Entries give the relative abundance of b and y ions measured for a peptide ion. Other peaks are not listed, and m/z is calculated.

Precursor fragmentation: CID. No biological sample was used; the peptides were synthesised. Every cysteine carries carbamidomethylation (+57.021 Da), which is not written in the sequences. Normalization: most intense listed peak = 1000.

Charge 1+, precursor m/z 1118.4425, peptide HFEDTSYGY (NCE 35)
402.166;20 (y3)
414.177;70 (b3)
489.198;30 (y4)
529.204;350 (b4)
590.246;20 (y5)
630.252;210 (b5)
705.273;20 (y6)
717.284;270 (b6)
834.315;220 (y7)
880.347;1000 (b7)
937.369;680 (b8)
981.384;70 (y8)

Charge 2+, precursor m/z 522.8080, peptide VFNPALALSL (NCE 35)
219.134;470 (y2)
247.144;40 (b2)
332.218;270 (y3)
361.187;100 (b3)
403.255;720 (y4)
458.240;80 (b4)
516.339;60 (y5)
529.277;40 (b5)
587.376;10 (y6)
642.361;1000 (b6)
684.429;170 (y7)
713.398;350 (b7)
798.472;40 (y8)
826.482;810 (b8)
913.514;140 (b9)

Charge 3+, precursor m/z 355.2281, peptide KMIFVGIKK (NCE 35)
130.575;70 (b2++)
147.113;110 (y1)
194.650;30 (y3++)
223.160;260 (y4++)
260.143;30 (b2)
260.651;40 (b4++)
272.694;120 (y5++)
275.208;80 (y2)
310.185;40 (b5++)
338.696;40 (b6++)
346.229;140 (y6++)
373.227;60 (b3)
388.292;100 (y3)
402.771;320 (y7++)
445.313;1000 (y4)
468.291;610 (y8++)
520.295;370 (b4)
544.382;120 (y5)
619.364;30 (b5)
676.385;20 (b6)
691.450;130 (y6)

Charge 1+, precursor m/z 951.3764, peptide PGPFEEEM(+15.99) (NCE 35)
399.203;150 (b4)
424.138;20 (y3)
528.245;450 (b5)
553.181;20 (y4)
657.288;440 (b6)
700.249;20 (y5)
786.330;1000 (b7)
797.302;580 (y6)
854.324;110 (y7)

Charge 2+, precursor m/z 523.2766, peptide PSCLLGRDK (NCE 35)
185.092;67 (b2)
345.123;200 (b3)
418.241;67 (y3)
431.234;533 (y7++)
450.224;400 (b8++)
458.207;333 (b4)
474.750;333 (y8++)
475.262;1000 (y4)
571.291;200 (b5)
588.346;667 (y5)
701.430;400 (y6)
784.413;67 (b7)
861.461;333 (y7)
899.440;400 (b8)
948.493;200 (y8)

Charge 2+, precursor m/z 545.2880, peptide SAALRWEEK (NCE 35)
159.076;30 (b2)
230.114;50 (b3)
276.155;220 (y2)
430.735;40 (y6++)
466.253;280 (y7++)
472.235;20 (b8++)
499.299;120 (b5)
501.772;80 (y8++)
591.277;80 (y4)
685.378;60 (b6)
747.378;100 (y5)
814.421;1000 (b7)
860.462;70 (y6)
931.500;120 (y7)
943.463;430 (b8)

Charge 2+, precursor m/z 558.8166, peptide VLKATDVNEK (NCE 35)
213.160;40 (b2)
276.155;10 (y2)
341.255;50 (b3)
388.693;30 (y7++)
390.198;30 (y3)
412.292;140 (b4)
452.740;1000 (y8++)
489.267;240 (y4)
509.282;190 (y9++)
513.340;40 (b5)
604.294;70 (y5)
628.366;150 (b6)
705.341;250 (y6)
727.435;20 (b7)
776.378;520 (y7)
841.478;20 (b8)
904.473;210 (y8)
970.520;50 (b9)

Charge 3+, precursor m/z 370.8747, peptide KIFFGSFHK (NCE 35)
121.597;30 (b2++)
142.589;10 (y2++)
147.113;100 (y1)
216.124;50 (y3++)
242.186;60 (b2)
259.640;270 (y4++)
268.665;20 (b4++)
284.172;100 (y2)
288.150;240 (y5++)
297.176;30 (b5++)
340.692;30 (b6++)
361.685;140 (y6++)
389.255;220 (b3)
431.240;260 (y3)
435.219;430 (y7++)
482.756;390 (b8++)
491.761;1000 (y8++)
518.272;280 (y4)
536.323;110 (b4)
575.294;340 (y5)
593.345;130 (b5)
680.377;20 (b6)
722.362;150 (y6)
827.445;30 (b7)
869.430;20 (y7)

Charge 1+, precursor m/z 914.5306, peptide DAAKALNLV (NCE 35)
386.203;80 (b4)
457.241;180 (b5)
529.334;20 (y5)
570.325;450 (b6)
657.429;200 (y6)
684.367;220 (b7)
728.466;120 (y7)
797.452;1000 (b8)
799.504;190 (y8)